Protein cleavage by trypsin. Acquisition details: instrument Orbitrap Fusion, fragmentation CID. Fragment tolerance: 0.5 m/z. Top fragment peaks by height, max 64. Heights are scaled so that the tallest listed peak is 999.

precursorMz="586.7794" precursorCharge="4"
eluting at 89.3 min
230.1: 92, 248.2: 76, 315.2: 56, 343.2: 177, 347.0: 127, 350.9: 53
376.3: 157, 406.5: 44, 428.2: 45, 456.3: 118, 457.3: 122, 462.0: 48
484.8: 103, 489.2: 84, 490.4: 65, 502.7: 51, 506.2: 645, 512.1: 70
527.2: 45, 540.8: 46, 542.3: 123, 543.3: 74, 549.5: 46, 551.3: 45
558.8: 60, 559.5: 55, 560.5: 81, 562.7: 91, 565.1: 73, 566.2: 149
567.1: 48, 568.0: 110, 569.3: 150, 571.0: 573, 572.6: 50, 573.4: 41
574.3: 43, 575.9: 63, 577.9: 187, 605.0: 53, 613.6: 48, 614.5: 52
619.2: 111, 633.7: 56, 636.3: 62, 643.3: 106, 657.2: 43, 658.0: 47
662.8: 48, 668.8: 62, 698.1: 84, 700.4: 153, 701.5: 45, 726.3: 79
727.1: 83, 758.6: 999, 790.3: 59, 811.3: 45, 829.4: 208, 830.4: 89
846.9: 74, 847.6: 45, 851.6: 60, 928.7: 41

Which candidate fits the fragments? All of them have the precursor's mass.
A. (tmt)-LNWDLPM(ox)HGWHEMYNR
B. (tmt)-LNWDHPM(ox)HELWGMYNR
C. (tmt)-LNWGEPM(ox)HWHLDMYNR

C; (tmt)-LNWGEPM(ox)HWHLDMYNR. Totals of matched b and y ions: 6 for A, 7 for B and 15 for C.

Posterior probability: 0.98
Peak assignments: y5 698.1, y6 811.3, y9++ 636.3, y11++ 758.6, y11+++ 506.2, b1 343.2, b2 457.3, b3 643.3, b4 700.4, b5 829.4, y4-NH3 566.2, y8++ or y13+++ 568.0, y4-NH3 13C 567.1, b4 13C 701.5, b5 13C 830.4